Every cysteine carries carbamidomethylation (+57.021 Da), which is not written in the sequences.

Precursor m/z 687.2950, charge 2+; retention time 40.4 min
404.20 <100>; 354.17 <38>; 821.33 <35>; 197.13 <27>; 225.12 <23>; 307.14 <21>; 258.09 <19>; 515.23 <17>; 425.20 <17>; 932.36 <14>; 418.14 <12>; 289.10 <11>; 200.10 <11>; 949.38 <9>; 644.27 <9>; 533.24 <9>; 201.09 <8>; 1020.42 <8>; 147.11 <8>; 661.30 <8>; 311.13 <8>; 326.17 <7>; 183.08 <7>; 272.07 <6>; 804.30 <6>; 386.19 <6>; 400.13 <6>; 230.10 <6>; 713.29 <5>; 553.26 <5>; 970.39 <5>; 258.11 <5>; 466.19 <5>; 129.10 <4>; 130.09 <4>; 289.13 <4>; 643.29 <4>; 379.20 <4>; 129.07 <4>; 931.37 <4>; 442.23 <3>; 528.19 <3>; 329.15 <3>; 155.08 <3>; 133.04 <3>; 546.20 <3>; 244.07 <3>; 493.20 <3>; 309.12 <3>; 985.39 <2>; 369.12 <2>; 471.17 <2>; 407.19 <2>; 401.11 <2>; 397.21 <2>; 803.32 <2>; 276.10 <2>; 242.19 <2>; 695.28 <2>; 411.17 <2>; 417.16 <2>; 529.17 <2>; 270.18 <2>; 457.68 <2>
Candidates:
#1 [Gln->pyro-Glu]-QLEAQCQEPCK (99%)
Modified residues: cyclisation to pyroglutamate on the N-terminus; Calculated mass: 1372.5751 Da; Error: +0.2 ppm; Intensity explained: 92%; Bonds covered: 9 of 10; Source protein: Fibrinogen gamma chain (FGG, P02679); Stretches of unproven order: Q1-L2
Peak annotations:
| m/z | ion |
|---|---|
| 147.11 | y1 |
| 307.14 | y2 |
| 404.20 | y3 |
| 533.24 | y4 |
| 661.30 | y5 |
| 821.33 | y6 |
| 411.17 | y6^2+ |
| 949.38 | y7 |
| 1020.42 | y8 |
| 225.12 | b2 |
| 354.17 | b3 |
| 425.20 | b4 |
| 553.26 | b5 |
| 713.29 | b6 |
| 970.39 | b8 |
| 129.10 | y1-H2O |
| 130.09 | y1-NH3 |
| 289.13 | y2-H2O |
| 386.19 | y3-H2O |
| 515.23 | y4-H2O |
| 643.29 | y5-H2O |
| 644.27 | y5-NH3 |
| 803.32 | y6-H2O |
| 804.30 | y6-NH3 |
| 931.37 | y7-H2O |
| 932.36 | y7-NH3 |
| 466.19 | y7-H2O^2+ |
| 407.19 | b4-H2O |
| 695.28 | b6-H2O |
| 197.13 | a2 |
| 326.17 | a3 |
| 397.21 | a4 |
| 183.08 | int(EA-H2O) |
| 200.10 | int(AQ) |
| 201.09 | int(EA) |
| 230.10 | int(PC-CO) |
| 258.09 | int(PC) |
| 258.11 | int(QE) |
| 289.10 | int(QC) |
| 311.13 | int(EAQ-H2O) |
| 329.15 | int(EAQ) |
| 400.13 | int(CQE-H2O) |
| 417.16 | int(QCQ) |
| 418.14 | int(CQE) |
| 442.23 | int(LEAQ) |
| 546.20 | int(QCQE) |
| 133.04 | imm C(cam) |

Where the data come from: This one is from Homo sapiens. The sample: clinical group: histologically normal; time: fetal; material: placenta; extract: basic reversed-phase peptide fractionation; method: basic reversed-phase fractionation, LTQ Orbitrap Elite; fraction: 14. The fragments were produced by HCD.